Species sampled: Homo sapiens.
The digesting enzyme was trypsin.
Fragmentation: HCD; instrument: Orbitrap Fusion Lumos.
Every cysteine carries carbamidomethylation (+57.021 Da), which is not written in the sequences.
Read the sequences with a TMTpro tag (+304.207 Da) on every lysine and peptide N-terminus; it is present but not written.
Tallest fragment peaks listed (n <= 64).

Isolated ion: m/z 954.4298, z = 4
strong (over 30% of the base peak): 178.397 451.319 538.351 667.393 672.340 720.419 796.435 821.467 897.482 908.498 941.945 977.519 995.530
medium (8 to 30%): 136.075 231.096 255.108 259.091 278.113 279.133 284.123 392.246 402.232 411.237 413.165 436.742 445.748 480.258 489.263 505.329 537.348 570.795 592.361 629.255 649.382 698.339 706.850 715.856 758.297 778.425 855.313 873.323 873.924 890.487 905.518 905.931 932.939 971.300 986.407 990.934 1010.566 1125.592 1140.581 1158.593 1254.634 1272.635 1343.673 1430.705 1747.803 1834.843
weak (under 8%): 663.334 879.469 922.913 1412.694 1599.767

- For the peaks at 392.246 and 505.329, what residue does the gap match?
  The gap is 113.083, which matches leucine or isoleucine (L/I), residue mass 113.084.

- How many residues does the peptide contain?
  Peptide length = 29 residues.

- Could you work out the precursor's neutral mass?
  3813.690 Da, calculated as (m/z − 1.00728) × 4.

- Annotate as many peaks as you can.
  451.319: y1 +K, 538.351: y2 +S, 667.393: y3 +E, 796.435: y4 +E, 897.482: y5 +T, 1010.566: y6 +L, 1125.592: y7 +D, 1254.634: y8 +E, 990.934: y14++, 392.246: b1 +S, 505.329: b2 +L, 592.361: b3 +S, 720.419: b4 +Q, 821.467: b5 +T, 908.498: b6 +S, 995.530: b7 +S, 1158.593: b8 +Y, 1272.635: b9 +N, 1343.673: b10 +A, 1430.705: b11 +S, 1747.803: b14 +MAD, 1834.843: b15 +S, 649.382: y3-H2O, 778.425: y4-H2O, 879.469: y5-H2O, 1599.767: y11-H3PO4, 941.945: y14-H3PO4++, 890.487: b6-H2O, 977.519: b7-H2O, 1140.581: b8-H2O, 1412.694: b11-H2O, 231.096: internal TE, 259.091: internal EE, 278.113: internal YN, 284.123: internal PGE, 413.165: internal PGEE, 136.075: immonium Y

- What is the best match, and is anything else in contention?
  SLSQTSSYNASMADSPGEES[+79.9663]FEDLTEESK
Estimated confidence: high
Not ruled out: none found

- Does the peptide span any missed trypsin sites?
  It has none.

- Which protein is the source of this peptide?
  Protein FAN (NSMAF, Q92636), residues 582 to 610.